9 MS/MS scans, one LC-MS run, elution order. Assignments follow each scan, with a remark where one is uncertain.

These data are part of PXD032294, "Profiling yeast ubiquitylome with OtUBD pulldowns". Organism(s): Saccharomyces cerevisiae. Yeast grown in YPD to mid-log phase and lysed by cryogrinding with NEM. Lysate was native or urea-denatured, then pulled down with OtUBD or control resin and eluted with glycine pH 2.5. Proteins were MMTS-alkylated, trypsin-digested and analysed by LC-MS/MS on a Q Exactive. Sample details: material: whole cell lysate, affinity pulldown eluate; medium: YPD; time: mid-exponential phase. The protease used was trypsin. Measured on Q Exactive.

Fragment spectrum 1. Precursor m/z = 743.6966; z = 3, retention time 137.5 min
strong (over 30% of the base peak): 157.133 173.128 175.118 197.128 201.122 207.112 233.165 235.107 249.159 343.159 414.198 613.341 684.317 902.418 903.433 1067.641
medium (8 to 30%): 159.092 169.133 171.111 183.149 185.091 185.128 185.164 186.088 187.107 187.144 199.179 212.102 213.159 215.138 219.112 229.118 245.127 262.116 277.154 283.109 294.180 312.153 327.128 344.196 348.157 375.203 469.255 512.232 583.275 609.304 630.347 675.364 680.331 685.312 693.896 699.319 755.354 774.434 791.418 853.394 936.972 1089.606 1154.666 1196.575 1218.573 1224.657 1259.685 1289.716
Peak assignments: 512.232 is y4; 583.275 is y5 +A; 684.317 is y6 +T; 755.354 is y7 +A; 902.418 is y8 +F; 229.118 is b2 +DI; 343.159 is b3 +N; 414.198 is b4 +A; 201.122 is a2; 327.128 is internal-PND
Proposed peptide: DINALSVSPNDSIFATASYDK picked at isotope +1 (strong, 90%)
Modified residues: none
Chemical formula: C97H150N24O36
Precursor neutral mass: 2228.068 Da (M+1 peak)

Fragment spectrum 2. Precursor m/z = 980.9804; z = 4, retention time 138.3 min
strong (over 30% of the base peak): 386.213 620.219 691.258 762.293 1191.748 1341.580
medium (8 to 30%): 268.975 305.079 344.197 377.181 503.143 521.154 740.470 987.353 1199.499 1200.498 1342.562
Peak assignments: 386.213 is y3 +PNR; 740.470 is y6 +ILK; 1191.748 is y10; 377.181 is b3 +VNY
Proposed peptide: VNYINEDLVSVNQDQSSAENYDDDPQIIILKPNR picked at isotope +2 (weak, 45%)
Precursor neutral mass: 3919.892 Da (M+2 peak)

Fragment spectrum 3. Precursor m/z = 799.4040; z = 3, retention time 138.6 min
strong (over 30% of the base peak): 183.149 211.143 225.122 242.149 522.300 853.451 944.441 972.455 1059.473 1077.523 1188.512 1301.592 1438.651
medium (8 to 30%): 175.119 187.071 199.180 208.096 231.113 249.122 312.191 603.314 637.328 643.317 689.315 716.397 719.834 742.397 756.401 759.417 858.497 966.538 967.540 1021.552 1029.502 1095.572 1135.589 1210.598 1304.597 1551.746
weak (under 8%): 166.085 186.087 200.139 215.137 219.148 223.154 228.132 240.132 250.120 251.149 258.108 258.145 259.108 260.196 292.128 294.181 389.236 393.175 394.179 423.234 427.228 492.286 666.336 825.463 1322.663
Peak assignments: 175.119 is y1 +R; 423.234 is y3 +FT; 522.300 is y4 +V; 637.328 is y5 +D; 944.441 is y8 +GSY; 1059.473 is y9 +N[Deamidated]; 1188.512 is y10 +E; 1301.592 is y11 +I; 1438.651 is y12 +H; 719.834 is y12(2+); 1551.746 is y13 +L; 972.455 is y16(2+) +TYQ; 1077.523 is y18(2+) +PI; 242.149 is b2 +IQ; 716.397 is b6; 225.122 is b2-NH3; 183.149 is internal-PI-CO; 211.143 is internal-PI; 215.137 is internal-IT; 223.154 is internal-LH-CO; 231.113 is internal-FT-H2O; 249.122 is internal-FT; 251.149 is internal-LH; 292.128 is internal-YQ; 294.181 is internal-PIT-H2O; 312.191 is internal-PIT; 393.175 is internal-TYQ; 603.314 is internal-PITYQ
Proposed peptide: IQPITYQLHIEN[Deamidated]GSYDVFTR picked at isotope +1 (strong, 90%)
Modified residues: deamidation on N12
Chemical formula: C109H163N27O34
Precursor neutral mass: 2395.190 Da (M+1 peak)

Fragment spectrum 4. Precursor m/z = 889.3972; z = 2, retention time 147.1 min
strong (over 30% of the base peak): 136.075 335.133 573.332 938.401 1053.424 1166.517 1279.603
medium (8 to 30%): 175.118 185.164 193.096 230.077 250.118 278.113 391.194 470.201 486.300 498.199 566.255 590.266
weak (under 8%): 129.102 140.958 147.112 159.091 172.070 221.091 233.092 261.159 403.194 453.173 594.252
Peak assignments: 175.118 is y1 +R; 486.300 is y4 +PLT; 573.332 is y5 +S; 938.401 is y8 +C[Methylthio]TD; 1053.424 is y9 +D; 1166.517 is y10 +L; 1279.603 is y11 +I; 221.091 is b2 +GY; 335.133 is b3 +N; 498.199 is b4 +Y; 594.252 is b5-NH3; 193.096 is a2; 470.201 is a4; 250.118 is internal-YN-CO; 278.113 is internal-YN; 391.194 is internal-NYI; 136.075 is immonium Y
Proposed peptide: GYNYILDC[Methylthio]TDSPLTR picked at isotope +1 (very strong, 99%)
Modified residues: methylthio (MMTS) blocking on C8
Chemical formula: C76H117N19O26S2
Precursor neutral mass: 1776.780 Da (M+1 peak)

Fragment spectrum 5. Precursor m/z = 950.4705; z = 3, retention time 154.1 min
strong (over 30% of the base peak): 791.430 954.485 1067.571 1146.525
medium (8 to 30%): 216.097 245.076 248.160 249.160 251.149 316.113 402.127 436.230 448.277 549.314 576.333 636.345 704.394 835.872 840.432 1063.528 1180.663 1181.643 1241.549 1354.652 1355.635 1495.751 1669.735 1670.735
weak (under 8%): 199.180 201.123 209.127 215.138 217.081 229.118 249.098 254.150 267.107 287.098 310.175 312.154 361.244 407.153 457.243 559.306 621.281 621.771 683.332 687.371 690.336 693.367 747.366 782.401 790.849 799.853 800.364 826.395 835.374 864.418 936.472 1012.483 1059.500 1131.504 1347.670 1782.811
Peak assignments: 248.160 is y2 +TK; 361.244 is y3 +L; 448.277 is y4 +S; 576.333 is y5 +Q; 704.394 is y6 +Q; 791.430 is y7 +S; 954.485 is y8 +Y; 1067.571 is y9 +L; 1180.663 is y10 +I; 1495.751 is y13 +DEA; 251.149 is b2 +LH; 436.230 is b4 +NA; 549.314 is b5 +L; 636.345 is b6 +S; 693.367 is b7 +G; 840.432 is b8 +F; 1012.483 is b10 +N[Deamidated]G; 1241.549 is b12 +ND; 621.281 is b12(2+); 1354.652 is b13 +I; 799.853 is b15(2+) +DE; 1669.735 is b16 +A; 835.374 is b16(2+); 1782.811 is b17 +I; 559.306 is y5-NH3; 687.371 is y6-NH3; 936.472 is y8-H2O; 790.849 is b15-H2O(2+); 201.123 is internal-LS; 215.138 is internal-LT; 216.097 is internal-SQ; 217.081 is internal-DE-CO; 229.118 is internal-DI; 245.076 is internal-DE; 287.098 is internal-N[Deamidated]GN; 316.113 is internal-DEA; 402.127 is internal-N[Deamidated]GND; 407.153 is internal-SGFN[Deamidated]; 457.243 is internal-QQSL; 1670.735 is b16 iso1
Proposed peptide: LHNALSGFN[Deamidated]GNDIDEAILYSQQSLTK (strong, 95%)
Modified residues: deamidation on N9
Chemical formula: C124H193N33O44
Precursor neutral mass: 2848.390 Da

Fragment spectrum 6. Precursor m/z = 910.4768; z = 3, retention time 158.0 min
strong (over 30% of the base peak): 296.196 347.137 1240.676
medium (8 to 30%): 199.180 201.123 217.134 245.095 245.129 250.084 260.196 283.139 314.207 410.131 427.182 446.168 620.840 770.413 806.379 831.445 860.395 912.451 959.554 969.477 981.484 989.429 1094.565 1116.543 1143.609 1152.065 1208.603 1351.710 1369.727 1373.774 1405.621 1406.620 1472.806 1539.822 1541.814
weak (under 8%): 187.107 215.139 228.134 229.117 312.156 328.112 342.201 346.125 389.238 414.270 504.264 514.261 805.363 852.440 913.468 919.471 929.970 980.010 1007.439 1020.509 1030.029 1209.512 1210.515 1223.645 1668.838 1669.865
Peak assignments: 260.196 is y2 +LK; 389.238 is y3 +E; 504.264 is y4 +D; 831.445 is y7 +DVL; 1143.609 is y10 +PSK; 1240.676 is y11 +P; 620.840 is y11(2+); 1369.727 is y12 +E; 1539.822 is y14 +GI; 770.413 is y14(2+); 929.970 is y16(2+) +W[Trp->Kynurenin]E; 1030.029 is y18(2+) +TV; 1152.065 is y20(2+) +DE; 1208.603 is y21(2+) +I; 201.123 is b2 +LS; 314.207 is b3 +I; 1223.645 is y11-NH3; 1351.710 is y12-H2O; 296.196 is b3-H2O; 229.117 is internal-ID; 328.112 is internal-DET-H2O; 342.201 is internal-IID; 346.125 is internal-DET
Proposed peptide: LSIIDETVW[Trp->Kynurenin]EGIEPPSKDVLDELK (strong, 90%)
Modified residues: oxidation to kynurenine on W9
Chemical formula: C122H197N27O43
Precursor neutral mass: 2728.409 Da

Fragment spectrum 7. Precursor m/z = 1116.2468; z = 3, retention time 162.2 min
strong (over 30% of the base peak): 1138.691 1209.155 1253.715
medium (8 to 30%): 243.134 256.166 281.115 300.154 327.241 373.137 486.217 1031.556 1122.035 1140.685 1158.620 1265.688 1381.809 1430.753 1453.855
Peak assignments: 1138.691 is y10; 1253.715 is y11 +D; 1381.809 is y12 +K; 243.134 is b2 +IE; 300.154 is b3 +G; 486.217 is b5 +AD; 373.137 is internal-EGAD
Proposed peptide: IEGADSNELTSDIVEATFAKDPTLAINLLQR picked at isotope +2 (weak, 55%)
Precursor neutral mass: 3345.719 Da (M+2 peak)

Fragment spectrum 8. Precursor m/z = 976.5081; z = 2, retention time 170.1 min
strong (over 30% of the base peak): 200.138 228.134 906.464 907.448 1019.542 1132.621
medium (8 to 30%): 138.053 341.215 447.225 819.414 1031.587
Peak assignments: 447.225 is y4; 819.414 is y8; 906.464 is y9 +S; 1019.542 is y10 +L; 1132.621 is y11 +L; 228.134 is b2 +NI; 341.215 is b3 +L; 200.138 is a2
Proposed peptide: NILESC[Methylthio]LLLSASTLGNTR picked at isotope +1 (strong, 90%)
Modified residues: methylthio (MMTS) blocking on C6
Chemical formula: C81H143N23O28S2
Precursor neutral mass: 1951.002 Da (M+1 peak)

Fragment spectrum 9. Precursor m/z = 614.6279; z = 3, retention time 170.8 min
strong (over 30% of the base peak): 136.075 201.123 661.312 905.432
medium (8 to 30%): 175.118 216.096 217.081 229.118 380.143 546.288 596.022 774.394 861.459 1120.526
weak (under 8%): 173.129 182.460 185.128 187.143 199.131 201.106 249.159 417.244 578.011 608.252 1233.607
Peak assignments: 175.118 is y1 +R; 417.244 is y3 +LE; 546.288 is y4 +E; 661.312 is y5 +D; 774.394 is y6 +I; 905.432 is y7 +M; 1120.526 is y9 +SQ; 1233.607 is y10 +L; 229.118 is b2 +DI; 608.252 is b5 +SEY; 201.123 is a2; 216.096 is internal-SQ; 217.081 is internal-SE; 380.143 is internal-SEY; 136.075 is immonium Y
Proposed peptide: DISEYLSQMIDELER picked at isotope +1 (very strong, 99%)
Modified residues: none
Chemical formula: C78H125N19O30S
Precursor neutral mass: 1840.862 Da (M+1 peak)